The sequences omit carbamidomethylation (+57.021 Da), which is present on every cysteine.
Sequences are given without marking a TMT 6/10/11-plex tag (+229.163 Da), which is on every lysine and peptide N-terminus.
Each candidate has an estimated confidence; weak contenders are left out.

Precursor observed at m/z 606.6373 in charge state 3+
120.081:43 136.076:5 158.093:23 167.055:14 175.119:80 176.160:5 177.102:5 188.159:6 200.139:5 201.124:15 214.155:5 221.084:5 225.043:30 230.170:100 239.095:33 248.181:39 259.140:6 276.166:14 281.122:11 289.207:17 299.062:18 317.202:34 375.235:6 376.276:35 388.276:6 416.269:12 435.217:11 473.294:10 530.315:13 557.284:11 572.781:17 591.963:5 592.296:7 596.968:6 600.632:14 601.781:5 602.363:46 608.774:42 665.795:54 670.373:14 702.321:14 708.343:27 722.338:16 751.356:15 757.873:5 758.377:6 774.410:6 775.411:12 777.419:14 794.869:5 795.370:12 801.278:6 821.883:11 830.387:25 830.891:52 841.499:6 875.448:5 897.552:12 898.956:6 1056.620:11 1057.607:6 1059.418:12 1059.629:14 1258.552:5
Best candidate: SVGGSGGGSFGDNLVTR + a sodium ion in place of a proton (+21.982 Da) (site open) [90%]
Protein: Prelamin-A/C (LMNA, P02545)
Location: 628-644
Precursor neutral mass: 1816.890 Da
Marked peaks: {"120.08": "F immonium", "158.09": "y1-NH3+", "175.12": "y1+", "230.17": "tag ion", "259.14": "y2-NH3+", "276.17": "y2+", "289.21": "a1+", "317.20": "b1+", "375.24": "y3+", "388.28": "a2+", "416.27": "b2+", "473.29": "b3+", "530.32": "b4+", "600.63": "prec-H2O+++", "602.36": "y5+", "722.34": "y6-NH3+", "751.36": "y16++", "875.45": "b9+"}

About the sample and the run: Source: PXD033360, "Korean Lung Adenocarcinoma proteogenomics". Species sampled: Homo sapiens. Sample details: material: lung tissue; clinical group: never-smoker lung adenocarcinoma without EGFR or ALK alteration; extract: tryptic peptides, high-pH reversed-phase fraction, global proteome; fraction: 12. enzyme=trypsin. Instrument: Q Exactive, HCD.